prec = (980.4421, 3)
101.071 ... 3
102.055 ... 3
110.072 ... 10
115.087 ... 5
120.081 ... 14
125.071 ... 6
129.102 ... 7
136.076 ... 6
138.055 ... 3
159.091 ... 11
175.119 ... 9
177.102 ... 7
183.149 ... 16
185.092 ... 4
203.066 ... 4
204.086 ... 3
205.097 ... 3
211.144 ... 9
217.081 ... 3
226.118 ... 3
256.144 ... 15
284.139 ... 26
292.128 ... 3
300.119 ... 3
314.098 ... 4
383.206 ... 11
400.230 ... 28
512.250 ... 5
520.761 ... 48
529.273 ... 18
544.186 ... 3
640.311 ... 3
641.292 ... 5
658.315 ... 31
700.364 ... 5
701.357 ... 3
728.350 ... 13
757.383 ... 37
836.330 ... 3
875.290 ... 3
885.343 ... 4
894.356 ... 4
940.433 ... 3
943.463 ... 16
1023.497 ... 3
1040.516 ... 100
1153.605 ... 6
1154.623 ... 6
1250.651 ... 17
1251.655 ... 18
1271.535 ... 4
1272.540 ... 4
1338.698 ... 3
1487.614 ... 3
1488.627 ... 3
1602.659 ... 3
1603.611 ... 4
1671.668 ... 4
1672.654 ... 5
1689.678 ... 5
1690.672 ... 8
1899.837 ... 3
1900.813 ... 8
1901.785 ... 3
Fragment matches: 175.119 y1; 400.230 y3; 529.273 y4; 658.315 y5; 757.383 y6; 943.463 y7; 1040.516 y8; 520.761 y8^2; 1153.605 y9; 1250.651 y10; 205.097 b2; 292.128 b3; 728.350 b6; 940.433 b8; 1271.535 b11; 1487.614 b13; 1689.678 b15; 383.206 y3-NH3; 512.250 y4-NH3; 640.311 y5-H2O; 641.292 y5-NH3; 1023.497 y8-NH3; 1671.668 b15-H2O; 836.330 b15-H2O^2; 177.102 a2; 183.149 internal PL-CO; 185.092 internal SP; 203.066 internal DS; 211.144 internal PL; 217.081 internal SE; 226.118 internal PQ; 256.144 internal PW-CO; 284.139 internal PW; 300.119 internal PDS; 544.186 internal PDSED; 101.071 Imm-Q; 102.055 Imm-E; 110.072 Imm-H; 120.081 Imm-F; 159.091 Imm-W; 1251.655 y10 13C; 1272.540 b11 13C; 1488.627 b13 13C; 1690.672 b15 13C
Best hit: GFSWLHPDSEDSEDSPLPWVEEPQR 99%
Modified residues: none
Explained intensity: 86%
Bond coverage: 15 of 24
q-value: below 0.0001
Source protein: C-type lectin domain family 14 member A (Clec14a, Q8VCP9)
Taxon: Mus musculus
Measured neutral mass: 2938.304 Da
Residues whose order the peaks leave open: G1-F2, W4-H6, P7-D8, S9-D11, S12-E13, D14-S15, P23-Q24

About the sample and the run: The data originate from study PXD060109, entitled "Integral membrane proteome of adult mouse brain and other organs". The sample originates from Mus musculus. Sample details: genotype: wild type; material: lung; extract: integral membrane fraction (carbonate-extracted); time: adult. Protease used: trypsin.